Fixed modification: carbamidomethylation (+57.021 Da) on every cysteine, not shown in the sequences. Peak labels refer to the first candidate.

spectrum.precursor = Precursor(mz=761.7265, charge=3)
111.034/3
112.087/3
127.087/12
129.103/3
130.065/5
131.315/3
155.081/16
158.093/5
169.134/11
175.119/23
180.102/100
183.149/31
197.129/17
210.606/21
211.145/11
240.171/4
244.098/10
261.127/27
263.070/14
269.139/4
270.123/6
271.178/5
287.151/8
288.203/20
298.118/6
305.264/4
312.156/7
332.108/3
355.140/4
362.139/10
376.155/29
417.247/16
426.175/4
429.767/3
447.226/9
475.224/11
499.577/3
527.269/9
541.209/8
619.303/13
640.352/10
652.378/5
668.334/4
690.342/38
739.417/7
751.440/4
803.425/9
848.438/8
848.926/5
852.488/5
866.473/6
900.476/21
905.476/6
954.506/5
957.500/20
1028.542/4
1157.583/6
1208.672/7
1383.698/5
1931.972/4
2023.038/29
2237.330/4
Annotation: y1 175.119; y2 288.203; y3 417.247; y5 619.303; y6 690.342; y7 803.425; y8 900.476; y9 957.500; y10 1028.542; y11 1157.583; y16^2 848.438; y18^2 954.506; y19 2023.038; b2 261.127; b3 376.155; b4 475.224; b13 1383.698; y1-NH3 158.093; y2-NH3 271.178; b2-CH4SO 197.129; b3-CH4SO 312.156; b19-CH4SO 1931.972; a4 447.226; internal-GP-CO 127.087; internal-GP 155.081; internal-PI-CO 183.149; internal-PI 211.145; internal-M(+15.99)D 263.070; internal-SDE 332.108; internal-M(+15.99)DV 362.139; imm(R-NH3) 112.087
Best hit: IM(+15.99)DVLGRPIDEAGPIASDELR
Conf.: 99%
Lower-ranked matches: n/a
Modifications: oxidation on M2; Formula: C97H163N27O34S; Error: +0.0 ppm; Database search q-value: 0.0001; Protein match: ATP synthase subunit beta (atpD, Q0K5M7); Neutral mass: 2282.158 Da; Residues whose order the peaks leave open: I1-M2, G6-D10, S17-D18

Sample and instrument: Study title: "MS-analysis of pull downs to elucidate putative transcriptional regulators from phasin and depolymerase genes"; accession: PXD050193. Sample source (organism): Cupriavidus necator H16. Conditions of this sample: strain: Re2058/pCB113 (derived from H16); material: promoter pull-down eluate from crude protein extract; medium: mineral salts medium with canola oil and urea; treatment: promoter DNA pull-down. Enzymatic digestion was performed using trypsin. Measured on Q Exactive HF. Charge deconvolution was applied to those fragments whose charge was readable.